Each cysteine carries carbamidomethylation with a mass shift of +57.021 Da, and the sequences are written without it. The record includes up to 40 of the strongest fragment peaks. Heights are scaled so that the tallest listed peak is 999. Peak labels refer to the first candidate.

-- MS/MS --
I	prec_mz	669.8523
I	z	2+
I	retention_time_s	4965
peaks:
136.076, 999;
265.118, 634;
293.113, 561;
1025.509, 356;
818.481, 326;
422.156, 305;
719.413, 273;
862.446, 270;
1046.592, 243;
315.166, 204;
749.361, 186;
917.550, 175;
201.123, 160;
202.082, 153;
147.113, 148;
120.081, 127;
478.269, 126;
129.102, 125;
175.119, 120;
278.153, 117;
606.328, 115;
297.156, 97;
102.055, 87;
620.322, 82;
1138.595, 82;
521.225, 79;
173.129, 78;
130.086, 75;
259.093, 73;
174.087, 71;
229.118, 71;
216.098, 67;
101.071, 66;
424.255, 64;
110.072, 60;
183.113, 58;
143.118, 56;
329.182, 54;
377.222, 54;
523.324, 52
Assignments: 147.113 [y1 +K]; 278.153 [y2 +M]; 377.222 [y3 +V]; 478.269 [y4 +T]; 606.328 [y5 +Q]; 719.413 [y6 +L]; 818.481 [y7 +V]; 917.550 [y8 +V]; 1046.592 [y9 +E]; 293.113 [b2 +YE]; 422.156 [b3 +E]; 521.225 [b4 +V]; 129.102 [y1-18]; 130.086 [y1-17]; 265.118 [a2]; 173.129 [int(TV-28)]; 183.113 [int(TV-18)]; 201.123 [int(TV)]; 229.118 [int(EV)]; 259.093 [int(EE)]; 329.182 [int(QTV)]; 101.071 [immonium Q]; 102.055 [immonium E]; 136.076 [immonium Y]
Interpretation: YEEVVLQTVMK
ID confidence: 99%
PTMs: none | Chemical formula: C60H99N13O19S | Theoretical neutral mass: 1337.6901 Da | Mass error: -0.0 ppm | Share of listed intensity explained: 71% | Measured neutral mass: 1337.690 Da

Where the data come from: organism=Homo sapiens. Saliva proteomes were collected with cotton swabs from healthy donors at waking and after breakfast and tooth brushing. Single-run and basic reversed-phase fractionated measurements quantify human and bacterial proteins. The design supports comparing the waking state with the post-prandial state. Experimental condition: material: saliva; clinical group: healthy; fraction: 6. These are HCD spectra.